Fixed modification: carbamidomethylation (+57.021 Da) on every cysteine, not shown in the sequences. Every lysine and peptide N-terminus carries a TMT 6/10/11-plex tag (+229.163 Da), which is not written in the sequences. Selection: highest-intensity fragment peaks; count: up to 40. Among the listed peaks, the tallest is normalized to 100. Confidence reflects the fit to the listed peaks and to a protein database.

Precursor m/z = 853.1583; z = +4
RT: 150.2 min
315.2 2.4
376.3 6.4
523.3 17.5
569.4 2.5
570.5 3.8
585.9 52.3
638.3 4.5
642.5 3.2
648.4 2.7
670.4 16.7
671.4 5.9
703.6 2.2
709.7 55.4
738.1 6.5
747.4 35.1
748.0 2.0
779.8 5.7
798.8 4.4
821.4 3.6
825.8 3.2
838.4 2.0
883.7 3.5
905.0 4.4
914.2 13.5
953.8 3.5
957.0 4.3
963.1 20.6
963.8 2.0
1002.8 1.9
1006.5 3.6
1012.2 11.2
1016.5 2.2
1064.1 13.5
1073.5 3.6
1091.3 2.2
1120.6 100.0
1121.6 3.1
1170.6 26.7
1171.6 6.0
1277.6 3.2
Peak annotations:
376.3 y(1)
523.3 y(2)
670.4 y(3)
1016.5 y(5)
1073.5 y(6)
1170.6 y(7)
585.9 y(7)^2
642.5 y(8)^2
957.0 b(15)^2
1006.5 b(16)^2
1064.1 b(17)^2
709.7 b(17)^3
1120.6 b(18)^2
747.4 b(18)^3
1277.6 b(21)^2
963.1 b(23)^3
1012.2 b(24)^3
914.2 b(22)^3 or y(21)^3
1171.6 y(7) iso1
Match: DTQPSYHHGNGPYNDVDIPGCWFFK, probability 90%
Modifications: only the fixed ones
Chemical formula: C150[13C]8H219N37[15N]2O44S
Error: +0.4 ppm
Share of listed intensity explained: 85%
Bonds covered: 10 of 24
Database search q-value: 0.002
Protein: DNA polymerase subunit gamma-1 (POLG, P54098)
Position in protein: 727-751
Residues the ladder does not order: D1-D15

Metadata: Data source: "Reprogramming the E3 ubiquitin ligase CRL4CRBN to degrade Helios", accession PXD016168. Sample species: Homo sapiens. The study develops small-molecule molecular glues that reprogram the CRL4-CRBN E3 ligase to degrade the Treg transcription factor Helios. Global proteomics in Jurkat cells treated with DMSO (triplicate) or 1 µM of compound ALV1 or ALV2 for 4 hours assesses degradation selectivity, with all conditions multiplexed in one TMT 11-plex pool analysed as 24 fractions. Conditions of this sample: run type: fraction series; strain: Jurkat; material: cells; health: T-cell acute lymphoblastic leukemia cell line; time: 4 hours; tmt channels: vehicle (DMSO) x3, ALV1 1 µM, ALV2 1 µM; fraction: 3. Digestion enzyme: trypsin. Measured on Orbitrap Fusion Lumos (CID). Fragment masses are of low resolution, good to about 0.5 m/z.